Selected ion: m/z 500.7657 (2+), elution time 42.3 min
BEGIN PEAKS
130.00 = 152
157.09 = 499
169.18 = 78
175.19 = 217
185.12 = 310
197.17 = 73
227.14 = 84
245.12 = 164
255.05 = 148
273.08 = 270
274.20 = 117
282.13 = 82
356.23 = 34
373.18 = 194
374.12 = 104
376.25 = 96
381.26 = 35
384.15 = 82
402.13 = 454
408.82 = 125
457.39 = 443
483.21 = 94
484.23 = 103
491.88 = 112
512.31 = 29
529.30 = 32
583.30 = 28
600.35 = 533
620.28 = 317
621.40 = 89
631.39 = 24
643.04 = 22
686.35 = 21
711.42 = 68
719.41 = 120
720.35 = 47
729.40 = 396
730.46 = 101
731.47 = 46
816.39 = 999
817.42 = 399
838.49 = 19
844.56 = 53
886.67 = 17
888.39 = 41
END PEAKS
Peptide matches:
1. SPPVMISGGR (prob. 0.99)
Mods: none | Molecular formula: C42H73N13O13S | Intensity explained: 55% | Bond coverage: 7 of 9 | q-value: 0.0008 | Protein match: Flotillin (flot1a, Q7ZZ76) | Protein positions: 19-28 | Observed mass: 999.517 Da | Stretches of unproven order: S7-G9
Peak annotations: 157.09 is a2+ | 175.19 is y1+ | 185.12 is b2+ | 245.12 is y5++ | 282.13 is b3+ | 376.25 is y4+ | 381.26 is b4+ | 408.82 is y8++ | 457.39 is y9++ | 491.88 is precursor-H2O++ | 512.31 is b5+ | 620.28 is y6+ | 621.40 is y6+ iso1 | 719.41 is y7+ | 720.35 is y7+ iso1 | 816.39 is y8+ | 817.42 is y8+ iso1

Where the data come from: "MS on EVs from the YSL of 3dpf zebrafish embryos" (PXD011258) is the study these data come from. The sample is from Danio rerio. Sample conditions: material: extracellular vesicles. enzyme=trypsin. Tandem mass spectra were obtained on LTQ Orbitrap by means of HCD fragmentation. Fragment masses are of low resolution, good to about 0.5 m/z.